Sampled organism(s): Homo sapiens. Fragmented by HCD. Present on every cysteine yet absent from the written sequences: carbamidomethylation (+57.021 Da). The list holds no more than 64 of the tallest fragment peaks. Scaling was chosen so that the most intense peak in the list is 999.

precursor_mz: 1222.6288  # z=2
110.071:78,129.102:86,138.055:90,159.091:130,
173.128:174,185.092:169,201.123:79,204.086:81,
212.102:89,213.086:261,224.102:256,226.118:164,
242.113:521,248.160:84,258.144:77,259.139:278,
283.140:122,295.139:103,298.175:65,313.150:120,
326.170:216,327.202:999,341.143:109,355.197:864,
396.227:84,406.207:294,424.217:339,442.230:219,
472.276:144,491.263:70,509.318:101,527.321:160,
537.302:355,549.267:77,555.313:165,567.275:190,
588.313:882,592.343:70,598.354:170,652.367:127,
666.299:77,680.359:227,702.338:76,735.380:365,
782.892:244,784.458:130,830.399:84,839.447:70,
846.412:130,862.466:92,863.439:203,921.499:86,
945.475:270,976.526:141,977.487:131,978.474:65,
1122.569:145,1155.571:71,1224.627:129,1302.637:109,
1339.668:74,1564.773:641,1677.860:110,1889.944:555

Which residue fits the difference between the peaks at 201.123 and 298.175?
A gap of 97.052 fits proline (P), residue mass 97.053.

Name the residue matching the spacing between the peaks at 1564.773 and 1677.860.
The distance between the peaks is 113.087, which fits the residue mass of leucine or isoleucine (L/I), 113.084.

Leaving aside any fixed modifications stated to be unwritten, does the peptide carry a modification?
No.

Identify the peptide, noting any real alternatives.
SIPSGIPDLPQDTFIQFPGWTK [near certain, 99%]

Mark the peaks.
248.160 y_2 | 491.263 y_4 | 588.313 y_5 | 735.380 y_6 | 863.439 y_7 | 976.526 y_8 | 1224.627 y_10 | 1339.668 y_11 | 1564.773 y_13 | 782.892 y_13²⁺ | 1677.860 y_14 | 1889.944 y_16 | 945.475 y_16²⁺ | 1122.569 y_20²⁺ | 201.123 b_2 | 298.175 b_3 | 442.230 b_5 | 555.313 b_6 | 652.367 b_7 | 129.102 y_1-H2O | 846.412 y_7-NH3 | 424.217 b_5-H2O | 537.302 b_6-H2O | 862.466 b_9-H2O | 173.128 a_2 | 527.321 a_6 | 185.092 internal PS | 213.086 internal PD | 224.102 internal PSG-H2O | 226.118 internal PQ | 242.113 internal PSG | 258.144 internal SGI | 326.170 internal IPD | 341.143 internal PQD | 355.197 internal IPSG | 567.275 internal PSGIPD | 159.091 immonium W

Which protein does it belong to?
Beta-galactosidase (GLB1, P16278), residues 557 to 578.

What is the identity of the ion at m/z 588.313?
Ion y_5 is the peak at m/z 588.313: the last 5 residues (PGWTK), charge 1+.

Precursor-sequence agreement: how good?
Calculated m/z: 1222.6285; error: +0.3 ppm.